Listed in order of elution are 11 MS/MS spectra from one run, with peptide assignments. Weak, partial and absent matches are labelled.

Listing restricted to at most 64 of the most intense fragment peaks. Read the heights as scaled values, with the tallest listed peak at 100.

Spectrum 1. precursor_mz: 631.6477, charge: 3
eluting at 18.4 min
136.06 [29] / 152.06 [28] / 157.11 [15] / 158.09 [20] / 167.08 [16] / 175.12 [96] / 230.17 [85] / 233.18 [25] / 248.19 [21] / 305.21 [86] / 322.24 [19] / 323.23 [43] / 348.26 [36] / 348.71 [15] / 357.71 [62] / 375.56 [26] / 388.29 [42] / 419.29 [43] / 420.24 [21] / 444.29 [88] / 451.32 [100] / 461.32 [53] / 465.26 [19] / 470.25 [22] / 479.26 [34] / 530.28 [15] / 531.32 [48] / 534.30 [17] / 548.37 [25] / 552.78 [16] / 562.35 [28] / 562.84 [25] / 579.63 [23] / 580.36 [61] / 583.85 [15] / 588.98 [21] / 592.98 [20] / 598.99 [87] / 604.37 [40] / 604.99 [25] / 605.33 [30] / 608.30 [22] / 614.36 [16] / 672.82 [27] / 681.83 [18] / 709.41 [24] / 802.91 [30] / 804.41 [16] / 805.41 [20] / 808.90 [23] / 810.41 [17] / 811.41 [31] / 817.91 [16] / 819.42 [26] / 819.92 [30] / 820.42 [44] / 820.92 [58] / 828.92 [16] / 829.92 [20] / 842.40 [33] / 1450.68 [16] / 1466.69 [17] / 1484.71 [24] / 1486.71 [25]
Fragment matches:
451.32,y1 +K(+304.21)
580.36,y2 +E
709.41,y3 +E
461.32,b1 +(+304.21)-R
562.35,y2-H2O
357.71,b4-H3PO4 2+
479.26,b7-H3PO4 2+
608.30,b9-H3PO4 2+
672.82,b10-H3PO4 2+
598.99,precursor-H3PO4 3+
305.21,whole tag
Rank 1: (+304.21)-RPSS(+79.97)GGEEEEK(+304.21), 70%; (+304.21)-RPS(+79.97)SGGEEEEK(+304.21), 25%
Protein: Cell cycle and apoptosis regulator protein 2 (Ccar2, Q8VDP4)

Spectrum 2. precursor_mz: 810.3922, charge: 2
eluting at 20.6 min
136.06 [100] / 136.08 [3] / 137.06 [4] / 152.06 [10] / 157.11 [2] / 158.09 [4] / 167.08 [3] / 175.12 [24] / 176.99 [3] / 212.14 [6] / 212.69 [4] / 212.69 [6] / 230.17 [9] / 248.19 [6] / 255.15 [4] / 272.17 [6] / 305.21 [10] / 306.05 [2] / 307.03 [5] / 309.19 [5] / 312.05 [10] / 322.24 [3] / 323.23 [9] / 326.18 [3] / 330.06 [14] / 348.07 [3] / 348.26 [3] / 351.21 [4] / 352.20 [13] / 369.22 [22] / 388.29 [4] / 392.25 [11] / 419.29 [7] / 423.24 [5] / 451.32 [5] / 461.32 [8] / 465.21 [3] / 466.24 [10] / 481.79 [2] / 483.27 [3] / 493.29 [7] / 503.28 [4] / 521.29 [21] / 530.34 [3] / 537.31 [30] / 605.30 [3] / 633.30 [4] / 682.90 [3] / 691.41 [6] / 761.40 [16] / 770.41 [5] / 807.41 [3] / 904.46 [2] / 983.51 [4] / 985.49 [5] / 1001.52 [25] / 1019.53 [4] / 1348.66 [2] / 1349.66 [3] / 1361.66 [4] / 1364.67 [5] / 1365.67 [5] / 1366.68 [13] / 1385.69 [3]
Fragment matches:
175.12,y1 +R
272.17,y2 +P
369.22,y3 +P
537.31,y5 +PA
392.25,b1 +(+304.21)-S
521.29,b2 +E
157.11,y1-H2O
158.09,y1-NH3
255.15,y2-NH3
351.21,y3-H2O
352.20,y3-NH3
423.24,y4-NH3
807.41,y9-H3PO4
904.46,y10-H3PO4
1001.52,y11-H3PO4
503.28,b2-H2O
985.49,b8-H3PO4
493.29,a2
761.40,precursor-H3PO4 2+
305.21,whole tag
Rank 1: (+304.21)-SEPPGSGS(+79.97)PAPPR, 85%; (+304.21)-SEPPGS(+79.97)GSPAPPR, 15%
Chemical formula: C60[13C]7H108N17[15N]2O25P
Protein: G patch domain-containing protein 8 (Gpatch8, A2A6A1)

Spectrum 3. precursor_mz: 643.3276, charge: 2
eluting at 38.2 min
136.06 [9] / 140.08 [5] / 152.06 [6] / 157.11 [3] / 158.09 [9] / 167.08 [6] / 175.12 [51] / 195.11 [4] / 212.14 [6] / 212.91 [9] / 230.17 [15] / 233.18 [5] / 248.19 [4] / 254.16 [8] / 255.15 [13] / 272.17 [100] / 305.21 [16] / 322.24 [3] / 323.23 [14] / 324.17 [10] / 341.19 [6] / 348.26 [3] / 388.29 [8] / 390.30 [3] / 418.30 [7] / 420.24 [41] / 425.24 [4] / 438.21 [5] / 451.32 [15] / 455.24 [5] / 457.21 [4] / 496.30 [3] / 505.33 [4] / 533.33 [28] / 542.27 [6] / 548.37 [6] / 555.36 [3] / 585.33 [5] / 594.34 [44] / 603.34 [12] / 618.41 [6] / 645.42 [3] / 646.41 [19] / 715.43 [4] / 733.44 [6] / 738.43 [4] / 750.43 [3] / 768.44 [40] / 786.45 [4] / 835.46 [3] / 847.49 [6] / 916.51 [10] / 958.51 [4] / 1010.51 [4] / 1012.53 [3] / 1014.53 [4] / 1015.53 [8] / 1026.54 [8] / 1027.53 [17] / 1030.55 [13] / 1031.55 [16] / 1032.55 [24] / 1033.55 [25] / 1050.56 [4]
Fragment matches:
175.12,y1 +R
272.17,y2 +P
420.24,b1 +(+304.21)-D
533.33,b2 +L
646.41,b3 +I
733.44,b4 +S
847.49,b5 +N
157.11,y1-H2O
158.09,y1-NH3
254.16,y2-H2O
255.15,y2-NH3
341.19,y3-H3PO4
455.24,y4-H3PO4
542.27,y5-H3PO4
768.44,y7-H3PO4
715.43,b4-H2O
916.51,b6-H3PO4
505.33,a2
618.41,a3
594.34,precursor-H3PO4 2+
305.21,whole tag
Rank 1: (+304.21)-DLISNS(+79.97)PR, 98%
Chemical formula: C45[13C]7H90N13[15N]2O20P

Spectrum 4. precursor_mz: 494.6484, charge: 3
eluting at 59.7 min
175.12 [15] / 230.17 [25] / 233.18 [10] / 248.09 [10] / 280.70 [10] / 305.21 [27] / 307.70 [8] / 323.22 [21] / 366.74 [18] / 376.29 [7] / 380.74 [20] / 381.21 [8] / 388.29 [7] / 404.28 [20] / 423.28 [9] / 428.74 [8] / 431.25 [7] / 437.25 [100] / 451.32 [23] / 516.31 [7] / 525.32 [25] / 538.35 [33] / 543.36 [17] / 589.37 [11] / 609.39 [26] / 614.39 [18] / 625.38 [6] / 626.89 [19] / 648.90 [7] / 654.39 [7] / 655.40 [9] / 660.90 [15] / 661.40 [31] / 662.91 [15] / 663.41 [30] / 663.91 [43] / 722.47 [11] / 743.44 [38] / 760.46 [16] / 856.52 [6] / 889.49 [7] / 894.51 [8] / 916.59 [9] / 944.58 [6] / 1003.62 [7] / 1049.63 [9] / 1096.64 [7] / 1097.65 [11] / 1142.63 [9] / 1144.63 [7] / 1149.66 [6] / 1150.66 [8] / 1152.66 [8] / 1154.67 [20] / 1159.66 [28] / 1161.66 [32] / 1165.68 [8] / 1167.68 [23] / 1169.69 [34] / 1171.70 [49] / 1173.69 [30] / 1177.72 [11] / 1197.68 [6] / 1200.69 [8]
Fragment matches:
451.32,y1 +K(+304.21)
538.35,y2 +S
609.39,y3 +A
722.47,y4 +I
404.28,b1 +(+304.21)-V
280.70,b2 2+ +R
760.46,b4 +AE
380.74,b4 2+
944.58,b6 +IA
516.31,b7 2+ +S
543.36,b2-NH3
614.39,b3-NH3
307.70,b3-NH3 2+
743.44,b4-NH3
856.52,b5-NH3
376.29,a1
916.59,a6
305.21,whole tag
Rank 1: (+304.21)-VRAEIASK(+304.21), 99%
Chemical formula: C53[13C]14H118N14[15N]4O18
Protein: Protein Red (Ik, Q9Z1M8)

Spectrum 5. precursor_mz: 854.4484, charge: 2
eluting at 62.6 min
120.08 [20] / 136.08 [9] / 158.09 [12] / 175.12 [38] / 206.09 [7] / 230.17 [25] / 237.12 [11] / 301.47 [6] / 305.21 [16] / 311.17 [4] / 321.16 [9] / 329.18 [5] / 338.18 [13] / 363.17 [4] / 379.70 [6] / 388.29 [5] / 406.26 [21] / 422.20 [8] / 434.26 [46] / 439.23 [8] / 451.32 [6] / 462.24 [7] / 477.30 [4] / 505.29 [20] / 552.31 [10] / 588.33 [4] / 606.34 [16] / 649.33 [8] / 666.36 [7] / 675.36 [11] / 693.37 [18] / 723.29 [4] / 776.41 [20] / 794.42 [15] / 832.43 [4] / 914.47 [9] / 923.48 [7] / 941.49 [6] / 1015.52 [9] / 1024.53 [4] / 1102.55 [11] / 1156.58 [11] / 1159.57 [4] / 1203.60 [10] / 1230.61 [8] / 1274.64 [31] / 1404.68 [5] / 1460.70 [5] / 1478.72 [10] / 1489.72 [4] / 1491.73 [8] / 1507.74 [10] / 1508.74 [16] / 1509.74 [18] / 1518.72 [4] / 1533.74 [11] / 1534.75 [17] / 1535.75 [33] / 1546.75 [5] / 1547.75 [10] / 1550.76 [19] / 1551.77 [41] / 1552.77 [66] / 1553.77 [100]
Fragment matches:
175.12,y1 +R
338.18,y2 +Y
439.23,y3 +T
552.31,y4 +I
666.36,y5 +N
914.47,y7 +FT
1015.52,y8 +T
1102.55,y9 +S
1203.60,y10 +T
1274.64,y11 +A
434.26,b1 +(+304.21)-E
505.29,b2 +A
606.34,b3 +T
693.37,b4 +S
794.42,b5 +T
941.49,b6 +F
1156.58,b8 +TN
158.09,y1-NH3
321.16,y2-NH3
422.20,y3-NH3
649.33,y5-NH3
588.33,b3-H2O
675.36,b4-H2O
776.41,b5-H2O
923.48,b6-H2O
1024.53,b7-H2O
406.26,a1
477.30,a2
311.17,internal TNI-H2O
329.18,internal TNI
363.17,internal FTN
120.08,immonium F
136.08,immonium Y
305.21,whole tag
Rank 1: (+304.21)-EATSTFTNITYR, 99%
Chemical formula: C69[13C]7H119N17[15N]2O25

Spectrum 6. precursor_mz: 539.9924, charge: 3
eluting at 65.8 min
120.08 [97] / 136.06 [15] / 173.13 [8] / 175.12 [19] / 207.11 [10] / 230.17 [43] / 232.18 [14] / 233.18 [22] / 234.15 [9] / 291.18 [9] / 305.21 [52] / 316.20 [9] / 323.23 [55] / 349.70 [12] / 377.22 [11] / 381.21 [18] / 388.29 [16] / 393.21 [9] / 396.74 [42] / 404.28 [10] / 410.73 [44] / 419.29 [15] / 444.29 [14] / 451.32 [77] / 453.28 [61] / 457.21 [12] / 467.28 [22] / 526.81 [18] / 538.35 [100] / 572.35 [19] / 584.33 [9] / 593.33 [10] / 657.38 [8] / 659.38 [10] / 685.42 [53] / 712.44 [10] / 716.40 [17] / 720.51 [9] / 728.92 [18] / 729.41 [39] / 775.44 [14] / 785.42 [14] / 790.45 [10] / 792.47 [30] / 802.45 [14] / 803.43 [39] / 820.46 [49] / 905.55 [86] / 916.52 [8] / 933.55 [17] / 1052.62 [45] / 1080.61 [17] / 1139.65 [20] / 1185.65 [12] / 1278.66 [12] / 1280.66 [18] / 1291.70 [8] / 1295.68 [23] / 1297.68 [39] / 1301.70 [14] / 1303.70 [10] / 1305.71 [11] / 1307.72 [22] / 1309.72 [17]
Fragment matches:
451.32,y1 +K(+304.21)
538.35,y2 +S
685.42,y3 +F
820.46,b6
410.73,b6 2+
933.55,b7 +I
467.28,b7 2+
1080.61,b8 +F
584.33,b9 2+ +S
1139.65,y9-H2O
572.35,b3-NH3
659.38,b4-NH3
716.40,b5-NH3
802.45,b6-H2O
803.43,b6-NH3
916.52,b7-NH3
792.47,a6
905.55,a7
1052.62,a8
120.08,immonium F
305.21,whole tag
Rank 1: (+304.21)-RGASGSIFSK(+304.21), 60%

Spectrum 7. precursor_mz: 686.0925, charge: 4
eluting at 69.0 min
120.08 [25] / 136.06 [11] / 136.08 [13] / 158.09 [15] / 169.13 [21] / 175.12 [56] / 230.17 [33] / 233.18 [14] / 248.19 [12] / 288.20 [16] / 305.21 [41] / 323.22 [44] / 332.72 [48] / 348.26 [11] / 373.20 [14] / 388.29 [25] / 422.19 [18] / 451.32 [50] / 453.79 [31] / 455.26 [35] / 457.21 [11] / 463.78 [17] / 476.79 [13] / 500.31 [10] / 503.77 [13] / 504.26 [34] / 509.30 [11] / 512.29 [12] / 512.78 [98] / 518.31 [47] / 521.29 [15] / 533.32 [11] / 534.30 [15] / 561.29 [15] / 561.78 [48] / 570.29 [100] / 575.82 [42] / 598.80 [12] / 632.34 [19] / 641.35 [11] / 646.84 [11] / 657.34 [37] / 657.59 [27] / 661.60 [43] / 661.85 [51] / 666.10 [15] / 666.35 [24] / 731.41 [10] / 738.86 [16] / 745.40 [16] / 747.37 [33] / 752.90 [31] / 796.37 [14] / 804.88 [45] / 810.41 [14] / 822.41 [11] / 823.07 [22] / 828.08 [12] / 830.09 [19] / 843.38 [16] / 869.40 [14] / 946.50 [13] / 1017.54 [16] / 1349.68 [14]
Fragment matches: none made
Rank 1: none found

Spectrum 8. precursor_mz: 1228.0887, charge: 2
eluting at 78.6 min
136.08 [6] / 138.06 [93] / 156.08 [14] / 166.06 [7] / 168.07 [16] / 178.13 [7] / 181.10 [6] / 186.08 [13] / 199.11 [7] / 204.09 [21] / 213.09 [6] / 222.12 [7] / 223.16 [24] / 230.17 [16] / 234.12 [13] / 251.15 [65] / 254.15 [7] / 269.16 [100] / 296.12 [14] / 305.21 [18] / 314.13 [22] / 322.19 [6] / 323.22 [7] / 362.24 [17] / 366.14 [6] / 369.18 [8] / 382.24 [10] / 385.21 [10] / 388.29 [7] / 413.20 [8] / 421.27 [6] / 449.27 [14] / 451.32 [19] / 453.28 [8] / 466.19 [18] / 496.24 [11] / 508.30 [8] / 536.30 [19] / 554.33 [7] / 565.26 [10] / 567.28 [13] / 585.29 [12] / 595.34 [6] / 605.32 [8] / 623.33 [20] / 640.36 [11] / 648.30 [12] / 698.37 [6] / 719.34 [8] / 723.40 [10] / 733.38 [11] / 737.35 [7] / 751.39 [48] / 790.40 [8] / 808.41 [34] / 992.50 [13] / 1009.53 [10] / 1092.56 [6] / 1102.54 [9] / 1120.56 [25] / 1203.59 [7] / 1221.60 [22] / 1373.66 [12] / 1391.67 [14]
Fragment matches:
269.16,y2 +HL
382.24,y3 +I
453.28,y4 +A
554.33,y5 +T
362.24,b1 +(+304.21)-G
449.27,b2 +S
536.30,b3 +S
623.33,b4 +S
751.39,b5 +Q
808.41,b6 +G
992.50,b8 +PS
1120.56,b9 +Q
1221.60,b10 +T
251.15,y2-H2O
605.32,b4-H2O
733.38,b5-H2O
790.40,b6-H2O
1102.54,b9-H2O
1203.59,b10-H2O
1391.67,b12-H3PO4
421.27,a2
508.30,a3
595.34,a4
723.40,a5
1092.56,a9
181.10,internal PT-H2O
199.11,internal PT
296.12,internal PTD-H2O
314.13,internal PTD
322.19,internal AIH
413.20,internal PTDV
585.29,internal PTDVTA
305.21,whole tag
Rank 1: (+304.21)-GSSSQGPSQTST(+79.97)PTDVTAIHL, 65%; (+304.21)-GSSSQGPSQTSTPT(+79.97)DVTAIHL, 15%; (+304.21)-GSSSQGPSQTS(+79.97)TPTDVTAIHL, 15%
Protein: G1/S-specific cyclin-D3 (Ccnd3, P30282)

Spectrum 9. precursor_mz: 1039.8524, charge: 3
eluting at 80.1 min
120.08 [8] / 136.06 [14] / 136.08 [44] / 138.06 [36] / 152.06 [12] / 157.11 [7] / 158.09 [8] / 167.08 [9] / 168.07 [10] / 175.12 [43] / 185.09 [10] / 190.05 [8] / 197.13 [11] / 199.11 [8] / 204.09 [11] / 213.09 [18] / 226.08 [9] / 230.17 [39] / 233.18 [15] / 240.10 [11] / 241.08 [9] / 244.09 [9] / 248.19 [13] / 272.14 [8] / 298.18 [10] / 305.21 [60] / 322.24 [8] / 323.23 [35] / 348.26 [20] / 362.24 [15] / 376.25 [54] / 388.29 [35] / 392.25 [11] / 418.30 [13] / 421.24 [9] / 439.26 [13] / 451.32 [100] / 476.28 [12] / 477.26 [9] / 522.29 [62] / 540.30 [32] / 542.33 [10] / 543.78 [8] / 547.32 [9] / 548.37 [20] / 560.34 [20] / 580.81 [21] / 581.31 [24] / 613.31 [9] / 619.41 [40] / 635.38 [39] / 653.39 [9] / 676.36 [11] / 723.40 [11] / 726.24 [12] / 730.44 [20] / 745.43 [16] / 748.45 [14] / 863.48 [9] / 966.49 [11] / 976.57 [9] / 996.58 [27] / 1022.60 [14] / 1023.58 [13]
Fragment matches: none made
Rank 1: no confident match

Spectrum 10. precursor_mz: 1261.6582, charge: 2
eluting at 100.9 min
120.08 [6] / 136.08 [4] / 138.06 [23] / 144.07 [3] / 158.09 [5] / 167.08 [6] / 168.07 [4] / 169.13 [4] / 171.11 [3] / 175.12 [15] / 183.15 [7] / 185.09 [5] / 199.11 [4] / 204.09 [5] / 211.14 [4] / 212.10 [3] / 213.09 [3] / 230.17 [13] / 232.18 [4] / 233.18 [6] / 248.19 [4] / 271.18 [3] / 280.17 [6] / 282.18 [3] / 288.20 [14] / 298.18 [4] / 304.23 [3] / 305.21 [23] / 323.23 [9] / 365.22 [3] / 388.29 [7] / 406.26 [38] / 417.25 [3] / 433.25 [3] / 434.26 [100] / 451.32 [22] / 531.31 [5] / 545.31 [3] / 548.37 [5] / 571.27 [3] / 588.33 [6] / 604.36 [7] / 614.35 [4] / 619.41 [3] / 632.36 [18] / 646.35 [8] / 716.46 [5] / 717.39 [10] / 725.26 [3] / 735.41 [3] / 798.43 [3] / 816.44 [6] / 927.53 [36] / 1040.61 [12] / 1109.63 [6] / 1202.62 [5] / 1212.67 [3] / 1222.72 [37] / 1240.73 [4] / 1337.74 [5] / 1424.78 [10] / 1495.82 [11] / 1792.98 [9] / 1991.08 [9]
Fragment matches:
175.12,y1 +R
288.20,y2 +L
417.25,y3 +E
545.31,y4 +Q
646.35,y5 +T
717.39,y6 +A
927.53,y8 +PI
1040.61,y9 +L
434.26,b1 +(+304.21)-E
531.31,b2 +P
632.36,b3 +T
816.44,b5 +PS
1202.62,b9
158.09,y1-NH3
271.18,y2-NH3
1109.63,y10-H3PO4
1222.72,y11-H3PO4
1337.74,y12-H3PO4
1424.78,y13-H3PO4
1495.82,y14-H3PO4
1792.98,y17-H3PO4
1991.08,y19-H3PO4
614.35,b3-H2O
798.43,b5-H2O
406.26,a1
604.36,a3
1212.67,precursor-H3PO4 2+
167.08,internal PS-H2O
171.11,internal PT-CO
183.15,internal LP-CO
185.09,internal PS
199.11,internal PT
211.14,internal LP
280.17,internal PSI-H2O
282.18,internal PIA
298.18,internal PSI
571.27,internal PSIASD
305.21,whole tag
Rank 1: (+304.21)-EPTPSIASDIS(+79.97)LPIATQELR, 99%
Chemical formula: C101[13C]7H182N25[15N]2O39P
Protein: Extended synaptotagmin-2 (Esyt2, Q3TZZ7)

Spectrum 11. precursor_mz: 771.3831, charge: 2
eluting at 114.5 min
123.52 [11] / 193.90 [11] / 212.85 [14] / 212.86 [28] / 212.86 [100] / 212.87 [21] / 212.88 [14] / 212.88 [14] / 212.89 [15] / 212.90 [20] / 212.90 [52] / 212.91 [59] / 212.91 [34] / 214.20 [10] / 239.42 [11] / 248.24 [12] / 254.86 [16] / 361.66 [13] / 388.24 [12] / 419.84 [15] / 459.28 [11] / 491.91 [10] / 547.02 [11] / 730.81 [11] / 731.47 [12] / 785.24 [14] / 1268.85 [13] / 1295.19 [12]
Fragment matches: none made
Rank 1: no confident match

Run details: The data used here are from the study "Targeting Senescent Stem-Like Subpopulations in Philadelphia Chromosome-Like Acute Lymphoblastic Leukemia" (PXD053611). Sampled organism(s): Mus musculus. Sample details: run type: fraction series; material: leukemia cells from xenograft; health: CRLF2-rearranged Ph-like B-cell acute lymphoblastic leukemia; treatment: ruxolitinib in vivo; extract: TiO2 phosphopeptide enrichment; mixed channels: ruxolitinib 0, 3, 7, 28, 56 days in two xenograft models; fraction: 17. Enzyme used for proteolysis: trypsin. Fragmentation: HCD; instrument: Q Exactive HF.